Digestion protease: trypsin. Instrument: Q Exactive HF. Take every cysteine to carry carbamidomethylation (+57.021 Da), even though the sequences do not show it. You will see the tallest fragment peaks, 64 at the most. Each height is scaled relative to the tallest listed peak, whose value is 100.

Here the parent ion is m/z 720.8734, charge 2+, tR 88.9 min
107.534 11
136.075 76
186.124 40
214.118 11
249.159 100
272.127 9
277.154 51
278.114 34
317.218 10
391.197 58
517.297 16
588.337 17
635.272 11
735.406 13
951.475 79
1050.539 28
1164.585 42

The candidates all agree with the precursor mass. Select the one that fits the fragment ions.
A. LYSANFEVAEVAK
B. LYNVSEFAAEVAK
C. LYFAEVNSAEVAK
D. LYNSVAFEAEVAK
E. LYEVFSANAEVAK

Select B (LYNVSEFAAEVAK). Ion matches (b and y): 4 for A, 9 for B, 4 for C, 6 for D and 4 for E.

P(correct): 99%
Explained peaks: a2 (249.16), y9 (951.48), Y immonium (136.08), b3 (391.20), b2 (277.15), y11 (1164.59), int(NV-CO) (186.12), int(YN) (278.11), y10 (1050.54), y6 (588.34), y5 (517.30), y7 (735.41), int(NV) (214.12), y3 (317.22)